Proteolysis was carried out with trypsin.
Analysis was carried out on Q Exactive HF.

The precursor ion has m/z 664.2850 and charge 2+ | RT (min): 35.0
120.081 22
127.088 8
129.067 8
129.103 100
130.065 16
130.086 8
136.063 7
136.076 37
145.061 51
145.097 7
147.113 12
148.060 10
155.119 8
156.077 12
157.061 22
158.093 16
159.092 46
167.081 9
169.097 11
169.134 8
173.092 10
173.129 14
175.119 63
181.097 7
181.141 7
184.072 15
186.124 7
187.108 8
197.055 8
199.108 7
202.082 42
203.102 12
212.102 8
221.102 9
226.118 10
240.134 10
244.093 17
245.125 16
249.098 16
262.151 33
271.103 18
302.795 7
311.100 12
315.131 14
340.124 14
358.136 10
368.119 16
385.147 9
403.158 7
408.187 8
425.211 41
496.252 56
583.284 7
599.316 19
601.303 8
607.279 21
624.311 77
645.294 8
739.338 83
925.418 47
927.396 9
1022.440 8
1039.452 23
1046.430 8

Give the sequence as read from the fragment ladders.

Neutral precursor mass: 1326.555 Da, from m/z 664.2850 at charge 2+.

The y-ion series, read from the C-terminus, with a start of 19.018 (water plus a proton):
y1 175.119: +156.101 = R
y2 262.151: +87.032 = S
y3 425.211: +163.060 = Y
y4 496.252: +71.041 = A
y5 624.311: +128.059 = Q
y6 739.338: +115.027 = D
y7 925.418: +186.080 = W
y8 1039.452: +114.034 = N
MH+ minus the last y ion: 288.11 = a gap that this step does not resolve

The b ions, taken from the N-terminus, build up from a proton (1.007):
b2 145.061: +144.054 = perhaps G + S (order unknown)
b3 202.082: +57.021 = G
b5 403.158: +201.076 = perhaps N + S (order unknown)

Given the precursor mass, the b ion at 202.082 and the y ion at 1039.452 break bonds that are 87.04 apart: S

These steps get as far as {144.054}GSNWDQAYSR, leaving the gaps open.

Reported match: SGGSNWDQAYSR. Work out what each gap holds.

144.054 Da is SG, whose residues add up to 144.053.
The peptide's calculated mass is 1326.559 Da.

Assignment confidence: confident
Ions assigned:
136.076: immonium Y
145.061: b2
158.093: y1-NH3
159.092: immonium W
175.119: y1
184.072: b3-H2O
202.082: b3
244.093: internal DQ
245.125: y2-NH3
262.151: y2
271.103: b4-H2O
315.131: internal DQA
385.147: b5-H2O
403.158: b5
408.187: y3-NH3
425.211: y3
496.252: y4
607.279: y5-NH3
624.311: y5
739.338: y6
925.418: y7
1022.440: y8-NH3
1039.452: y8